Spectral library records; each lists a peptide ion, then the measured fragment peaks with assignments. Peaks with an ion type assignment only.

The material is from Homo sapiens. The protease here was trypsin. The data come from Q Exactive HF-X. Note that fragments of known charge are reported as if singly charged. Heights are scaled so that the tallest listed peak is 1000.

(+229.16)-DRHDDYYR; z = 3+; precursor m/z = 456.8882
m/z:110.0715, int:1000, assignment:immonium H / m/z:175.1194, int:536, assignment:y1 / m/z:230.1710, int:396, assignment:intact tag / m/z:868.4122, int:334, assignment:b5 / m/z:136.0761, int:269, assignment:immonium Y
m/z:501.2462, int:228, assignment:y3 / m/z:112.0872, int:154, assignment:immonium R-17 / m/z:345.1986, int:93, assignment:b1 / m/z:158.0926, int:81, assignment:y1-17 / m/z:616.2722, int:73, assignment:y4
m/z:377.1963, int:55, assignment:b4^2+ / m/z:251.1537, int:51, assignment:b2^2+
Match probability: 98%